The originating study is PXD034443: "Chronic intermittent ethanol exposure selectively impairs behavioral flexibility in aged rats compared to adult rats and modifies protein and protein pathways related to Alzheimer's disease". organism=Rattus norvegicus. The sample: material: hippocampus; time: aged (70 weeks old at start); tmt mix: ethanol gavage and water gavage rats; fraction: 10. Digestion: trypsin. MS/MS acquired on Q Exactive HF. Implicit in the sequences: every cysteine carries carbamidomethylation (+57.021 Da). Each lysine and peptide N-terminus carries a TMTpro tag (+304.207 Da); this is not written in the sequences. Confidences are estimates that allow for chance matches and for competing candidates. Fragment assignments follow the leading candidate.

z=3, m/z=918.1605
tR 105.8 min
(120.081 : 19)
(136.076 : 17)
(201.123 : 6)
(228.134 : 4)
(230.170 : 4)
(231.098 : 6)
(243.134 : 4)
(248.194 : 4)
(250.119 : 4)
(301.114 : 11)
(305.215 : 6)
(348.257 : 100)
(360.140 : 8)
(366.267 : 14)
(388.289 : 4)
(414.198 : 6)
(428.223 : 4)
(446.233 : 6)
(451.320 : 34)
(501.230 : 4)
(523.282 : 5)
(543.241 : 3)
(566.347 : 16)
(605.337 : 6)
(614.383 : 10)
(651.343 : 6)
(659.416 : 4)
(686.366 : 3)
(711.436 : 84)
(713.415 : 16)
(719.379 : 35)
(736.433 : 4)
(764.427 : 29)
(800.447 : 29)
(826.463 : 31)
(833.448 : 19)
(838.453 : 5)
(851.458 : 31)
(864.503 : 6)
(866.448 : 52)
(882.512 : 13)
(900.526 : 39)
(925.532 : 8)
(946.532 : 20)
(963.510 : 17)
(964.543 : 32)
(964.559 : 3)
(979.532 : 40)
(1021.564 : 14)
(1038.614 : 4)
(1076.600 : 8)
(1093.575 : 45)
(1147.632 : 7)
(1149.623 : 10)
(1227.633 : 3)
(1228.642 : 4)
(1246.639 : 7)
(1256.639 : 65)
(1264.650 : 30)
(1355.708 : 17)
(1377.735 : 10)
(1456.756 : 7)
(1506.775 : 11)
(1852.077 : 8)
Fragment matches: 120.08: F immonium, 136.08: Y immonium, 201.12: internal-LS, 243.13: internal-IE, 301.11: internal-GQD, 305.22: intact tag, 414.20: internal-IGQD, 451.32: y1, 523.28: b1, 566.35: y2, 651.34: b3, 713.42: y3, 736.43: a4, 764.43: b4, 800.45: y4, 833.45: b5-H2O, 851.46: b5, 946.53: b6-H2O, 963.51: y5, 964.54: b6, 1021.56: b7, 1076.60: y6, 1147.63: y7, 1149.62: b8, 1246.64: b9-H2O, 1264.65: b9, 1377.74: b10, 1506.78: b11
Peptide call: W(diox)AGLSIGQDIEVALYSFDK
Confidence in the match: highly likely
Calculated mass: 2751.4616 Da; Share of listed intensity explained: 39%; Backbone bonds with an ion: 17 of 18; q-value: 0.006; Measured neutral mass: 2751.460 Da; Order not shown by the fragments: A2-G3